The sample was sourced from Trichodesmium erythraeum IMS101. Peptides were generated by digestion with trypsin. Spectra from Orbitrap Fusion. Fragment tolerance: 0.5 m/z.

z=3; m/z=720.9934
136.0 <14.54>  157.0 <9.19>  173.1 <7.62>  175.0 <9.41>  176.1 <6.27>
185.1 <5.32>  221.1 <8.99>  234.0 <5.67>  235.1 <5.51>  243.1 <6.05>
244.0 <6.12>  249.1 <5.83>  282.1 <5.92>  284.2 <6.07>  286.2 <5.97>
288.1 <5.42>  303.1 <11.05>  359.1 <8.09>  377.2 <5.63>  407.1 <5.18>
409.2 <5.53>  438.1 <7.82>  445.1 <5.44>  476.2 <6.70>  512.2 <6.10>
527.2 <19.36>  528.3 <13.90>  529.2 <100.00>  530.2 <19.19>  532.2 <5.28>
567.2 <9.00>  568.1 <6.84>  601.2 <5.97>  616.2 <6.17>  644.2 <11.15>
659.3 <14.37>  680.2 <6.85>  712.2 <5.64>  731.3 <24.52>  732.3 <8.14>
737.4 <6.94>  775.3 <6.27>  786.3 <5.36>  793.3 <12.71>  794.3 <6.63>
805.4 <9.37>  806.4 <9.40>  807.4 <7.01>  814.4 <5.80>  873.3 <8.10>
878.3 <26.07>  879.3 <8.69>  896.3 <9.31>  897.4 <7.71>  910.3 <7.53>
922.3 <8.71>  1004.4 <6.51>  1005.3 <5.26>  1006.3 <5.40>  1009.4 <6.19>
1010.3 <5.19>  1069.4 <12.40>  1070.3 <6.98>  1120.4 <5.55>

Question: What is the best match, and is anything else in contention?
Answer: FTGVVYNEMNGAFSDPEQR (high)

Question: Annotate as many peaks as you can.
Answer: 136.0 imm(Y), 157.0 y(1)-H2O, 175.0 y(1), 221.1 a(2), 249.1 b(2), 286.2 y(2)-NH3, 288.1 b(3)-H2O, 303.1 y(2), 377.2 a(4), 476.2 a(5), 529.2 y(4), 530.2 y(4) isotope, 644.2 y(5), 731.3 y(6), 732.3 y(6) isotope, 878.3 y(7), 879.3 y(7) isotope, 910.3 b(8), 1006.3 y(9), 1120.4 y(10)

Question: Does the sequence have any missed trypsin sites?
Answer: The peptide contains none.

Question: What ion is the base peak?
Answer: m/z 529.2, ion y(4), the last 4 residues (PEQR), charge 1+.

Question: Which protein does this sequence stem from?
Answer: Peptidase M16C associated (Tery_1179, Q116N7), residues 167 to 185.

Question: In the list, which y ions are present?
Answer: y1, y2, y4, y5, y6, y7, y9 and y10.